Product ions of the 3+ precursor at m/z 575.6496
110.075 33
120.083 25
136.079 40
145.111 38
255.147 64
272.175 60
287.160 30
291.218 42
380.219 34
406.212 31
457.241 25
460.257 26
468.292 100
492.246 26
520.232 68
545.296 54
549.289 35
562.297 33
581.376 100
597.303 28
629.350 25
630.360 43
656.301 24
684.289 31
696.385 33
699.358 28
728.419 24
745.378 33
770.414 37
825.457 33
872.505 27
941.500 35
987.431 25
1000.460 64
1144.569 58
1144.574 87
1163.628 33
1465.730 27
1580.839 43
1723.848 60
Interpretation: [iTRAQ4plex]-NFRPGALEDLPVPR (prob. 0.90)
Modifications: an iTRAQ 4-plex tag on the N-terminus; Elemental formula: C75[13C]3H125N22[15N]O21; Calculated mass: 1723.9491 Da; Intensity explained: 39%; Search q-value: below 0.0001; Measured neutral mass: 1723.927 Da; Residues the ladder does not order: N1-R3, P4-L7, E8-D9, P11-V12, P13-R14
Peak identities:
120.083,Imm-F
255.147,y_2-NH3
272.175,y_2
468.292,y_4
545.296,b_3-NH3
581.376,y_5
629.350,b_10^2
699.358,b_5-NH3
770.414,b_6-NH3
825.457,y_7
1144.574,b_9
1163.628,y_11

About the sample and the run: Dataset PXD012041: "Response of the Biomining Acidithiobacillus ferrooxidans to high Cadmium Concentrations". Sample organism: Acidithiobacillus ferrooxidans ATCC 53993. Experimental condition: strain: ATCC 53993; material: cells; itraq mix: control (114), adapted to 100 mM CdSO4 (115), 60 min shock in 75 mM CdSO4 (116). The proteins had been digested by trypsin. Instrument | TripleTOF 5600.